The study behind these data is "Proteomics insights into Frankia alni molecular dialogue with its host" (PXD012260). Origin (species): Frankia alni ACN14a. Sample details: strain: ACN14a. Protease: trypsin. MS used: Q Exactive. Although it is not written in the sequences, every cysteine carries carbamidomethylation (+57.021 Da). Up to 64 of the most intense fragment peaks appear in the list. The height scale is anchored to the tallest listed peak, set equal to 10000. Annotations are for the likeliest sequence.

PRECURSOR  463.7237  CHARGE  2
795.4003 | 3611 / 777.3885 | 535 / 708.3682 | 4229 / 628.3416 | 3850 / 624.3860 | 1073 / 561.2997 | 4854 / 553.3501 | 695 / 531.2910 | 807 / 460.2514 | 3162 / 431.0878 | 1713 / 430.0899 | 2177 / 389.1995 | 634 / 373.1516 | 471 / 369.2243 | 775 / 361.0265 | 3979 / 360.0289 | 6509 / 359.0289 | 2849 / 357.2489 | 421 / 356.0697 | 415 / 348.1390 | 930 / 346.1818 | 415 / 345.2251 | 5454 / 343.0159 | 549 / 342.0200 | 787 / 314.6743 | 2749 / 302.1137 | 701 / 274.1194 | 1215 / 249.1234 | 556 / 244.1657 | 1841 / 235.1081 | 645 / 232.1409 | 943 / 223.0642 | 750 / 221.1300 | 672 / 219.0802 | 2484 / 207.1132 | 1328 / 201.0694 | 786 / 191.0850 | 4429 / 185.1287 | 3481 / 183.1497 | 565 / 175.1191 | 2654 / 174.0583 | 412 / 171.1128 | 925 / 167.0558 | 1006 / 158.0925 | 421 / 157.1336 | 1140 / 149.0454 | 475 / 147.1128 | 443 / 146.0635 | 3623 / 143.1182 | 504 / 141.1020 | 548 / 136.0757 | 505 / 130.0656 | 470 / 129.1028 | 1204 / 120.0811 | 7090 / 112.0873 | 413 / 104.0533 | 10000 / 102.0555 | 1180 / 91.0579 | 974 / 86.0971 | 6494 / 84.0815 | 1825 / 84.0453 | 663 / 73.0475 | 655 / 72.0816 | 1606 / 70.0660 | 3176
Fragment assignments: 175.1191 y1 +R; 232.1409 y2 +G; 345.2251 y3 +L; 460.2514 y4 +D; 561.2997 y5 +T; 708.3682 y6 +F; 795.4003 y7 +S; 219.0802 b2 +MS; 158.0925 y1-NH3; 777.3885 y7-H2O; 389.1995 y7-H2O²⁺; 201.0694 b2-H2O; 348.1390 b3-H2O; 191.0850 a2; 143.1182 LG-CO internal; 171.1128 LG internal; 207.1132 SF-CO internal; 221.1300 FT-CO internal; 235.1081 SF internal; 249.1234 FT internal; 86.0971 imm. L/I; 104.0533 imm. M; 112.0873 imm. R-NH3; 120.0811 imm. F
First choice: MSFTDLGR
Chance of being right: 99%
Could also be: none
Chemical formula: C39H63N11O13S
Monoisotopic mass: 925.4328 Da
Precursor error: +0.1 ppm
Explained intensity: 52%
Backbone bonds with an ion: 7 of 7
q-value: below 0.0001
Protein: AsnC-family transcriptional regulator (Partial) (FRAAL3761, Q0RJA8)
Organism: Frankia alni
Observed mass: 925.433 Da
Residues the ladder does not order: none